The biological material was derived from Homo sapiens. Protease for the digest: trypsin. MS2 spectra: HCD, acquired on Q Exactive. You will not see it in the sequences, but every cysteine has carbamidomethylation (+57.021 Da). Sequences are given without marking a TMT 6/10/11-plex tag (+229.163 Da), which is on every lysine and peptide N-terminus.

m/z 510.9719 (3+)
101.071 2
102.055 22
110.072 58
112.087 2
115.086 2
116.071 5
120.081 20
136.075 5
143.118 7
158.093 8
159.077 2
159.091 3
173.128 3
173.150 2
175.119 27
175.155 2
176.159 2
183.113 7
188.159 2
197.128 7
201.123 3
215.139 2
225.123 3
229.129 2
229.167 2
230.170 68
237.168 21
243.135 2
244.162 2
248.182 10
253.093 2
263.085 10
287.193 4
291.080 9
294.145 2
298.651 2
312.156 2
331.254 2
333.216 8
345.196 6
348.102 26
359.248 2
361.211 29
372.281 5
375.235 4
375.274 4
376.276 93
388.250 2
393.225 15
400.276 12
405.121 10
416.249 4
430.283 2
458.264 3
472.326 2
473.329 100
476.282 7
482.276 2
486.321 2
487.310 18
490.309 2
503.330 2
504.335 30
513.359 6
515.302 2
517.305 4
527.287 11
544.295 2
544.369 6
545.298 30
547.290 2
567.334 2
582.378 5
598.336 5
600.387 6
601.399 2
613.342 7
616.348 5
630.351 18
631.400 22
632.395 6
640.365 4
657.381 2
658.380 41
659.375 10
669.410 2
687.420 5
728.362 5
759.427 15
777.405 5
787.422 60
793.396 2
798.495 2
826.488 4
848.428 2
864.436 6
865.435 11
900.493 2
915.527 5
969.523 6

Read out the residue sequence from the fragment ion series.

From precursor m/z 510.9719 and charge 3+, the neutral mass comes to 1529.894 Da.

y ladder, read from the C-terminal end, beginning with water plus a proton (19.018):
y1 376.276: +357.258 = K(+229.16)
y2 473.329: +97.053 = P
y3 544.369: +71.040 = A
y4 631.400: +87.031 = S
MH+ minus the last y ion: 899.50 = unidentified residues

b series (read from the N-terminus; start 1.007, a proton):
b1 361.211: +360.204 = M with the terminal +229.16
b2 458.264: +97.053 = P
b3 545.298: +87.034 = S
b4 658.380: +113.082 = L/I
b5 787.422: +129.042 = E

Given the precursor mass, the b ion at 787.422 and the y ion at 631.400 break bonds that are 113.09 apart: L/I

The peptide MPSLEISAPK is the match, with a theoretical mass of 1529.889 Da. Telling L from I takes more than these masses.

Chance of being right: 99%
Peak assignments:
ion	m/z
y2	473.33
y1	376.28
tag ion	230.17
b5	787.42
b4	658.38
b3	545.30
b1	361.21
imm E	102.06
y4	631.40
y2 2+	237.17
a5	759.43
b3-H2O	527.29
a1	333.22
internal SL-H2O	183.11
b7-H2O	969.52
y3	544.37
b4-H2O	640.37
a3	517.31
internal LE-H2O	225.12
b2	458.26
internal SL-CO	173.13
internal SL	201.12
internal SA	159.08
internal LE-CO	215.14
internal LE	243.14
y1-NH3	359.25